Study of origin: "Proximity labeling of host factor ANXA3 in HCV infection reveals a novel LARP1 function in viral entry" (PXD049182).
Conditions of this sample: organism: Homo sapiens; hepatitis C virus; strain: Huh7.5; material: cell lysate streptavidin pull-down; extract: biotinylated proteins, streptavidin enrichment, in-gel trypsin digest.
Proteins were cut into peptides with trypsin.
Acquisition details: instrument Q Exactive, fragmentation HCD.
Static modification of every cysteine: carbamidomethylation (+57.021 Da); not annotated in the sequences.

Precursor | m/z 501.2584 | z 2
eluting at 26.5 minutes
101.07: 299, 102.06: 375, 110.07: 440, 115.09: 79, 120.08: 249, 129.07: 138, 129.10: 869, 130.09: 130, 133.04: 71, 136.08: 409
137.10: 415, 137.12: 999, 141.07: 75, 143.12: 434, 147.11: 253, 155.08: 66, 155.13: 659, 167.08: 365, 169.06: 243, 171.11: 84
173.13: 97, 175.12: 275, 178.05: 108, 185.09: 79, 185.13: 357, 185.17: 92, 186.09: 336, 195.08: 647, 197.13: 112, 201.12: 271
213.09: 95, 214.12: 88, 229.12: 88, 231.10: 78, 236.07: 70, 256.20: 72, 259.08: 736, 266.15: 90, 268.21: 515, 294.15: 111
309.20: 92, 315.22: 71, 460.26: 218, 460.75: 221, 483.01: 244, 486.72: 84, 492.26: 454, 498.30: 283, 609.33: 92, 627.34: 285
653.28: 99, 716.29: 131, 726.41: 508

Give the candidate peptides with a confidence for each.
- QM[Oxidation]VETELK[Label:13C(6)15N(2)] [99%]

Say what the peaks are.
a1 = 101.07, Imm-E = 102.06, y1-18 = 137.12, y1 = 155.13, b2-17 = 259.08, y2 = 268.21, p-18^2 = 492.26, y4 = 498.30, y5-18 = 609.33, y5 = 627.34, b6-18 = 716.29, y6 = 726.41

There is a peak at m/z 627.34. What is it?
The signal at m/z 627.34 is annotated y5: the last 5 residues (ETELK), charge 1+.

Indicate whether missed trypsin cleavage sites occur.
Count: 0.

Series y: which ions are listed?
y1, y2, y4, y5 and y6.

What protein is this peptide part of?
14-3-3 protein epsilon (YWHAE, P62258, Homo sapiens), residues 87 to 94.